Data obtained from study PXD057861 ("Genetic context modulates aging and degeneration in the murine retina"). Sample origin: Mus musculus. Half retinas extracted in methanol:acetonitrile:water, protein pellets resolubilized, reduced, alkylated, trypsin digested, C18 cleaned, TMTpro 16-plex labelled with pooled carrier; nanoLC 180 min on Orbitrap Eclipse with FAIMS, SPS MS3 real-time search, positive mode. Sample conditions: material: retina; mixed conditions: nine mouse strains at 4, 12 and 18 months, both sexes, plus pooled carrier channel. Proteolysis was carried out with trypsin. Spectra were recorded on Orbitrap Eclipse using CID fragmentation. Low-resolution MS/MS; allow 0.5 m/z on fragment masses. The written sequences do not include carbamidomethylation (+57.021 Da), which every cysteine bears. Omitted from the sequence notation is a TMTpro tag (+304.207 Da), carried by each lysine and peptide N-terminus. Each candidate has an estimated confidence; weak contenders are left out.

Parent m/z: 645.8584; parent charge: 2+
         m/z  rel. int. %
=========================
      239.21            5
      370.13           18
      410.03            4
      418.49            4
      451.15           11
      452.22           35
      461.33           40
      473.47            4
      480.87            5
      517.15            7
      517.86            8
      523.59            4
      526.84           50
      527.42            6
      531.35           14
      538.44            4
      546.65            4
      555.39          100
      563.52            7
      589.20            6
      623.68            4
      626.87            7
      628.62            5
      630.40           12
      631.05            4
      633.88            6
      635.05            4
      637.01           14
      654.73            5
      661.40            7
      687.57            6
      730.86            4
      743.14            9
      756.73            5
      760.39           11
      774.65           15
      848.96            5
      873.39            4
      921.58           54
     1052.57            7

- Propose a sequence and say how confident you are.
  IIVGSFMGY
ID confidence: very strong
Could also be: none

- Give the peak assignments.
  y2 239.21, y3 370.13, b1 418.49, y4 517.15, b2 531.35, b3 630.40, p-H2O²⁺ 637.01, y6 661.40, b4 687.57, y7 760.39, b5 774.65, y8 873.39, b6 921.58, b7 1052.57

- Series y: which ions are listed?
  y2, y3, y4, y6, y7 and y8.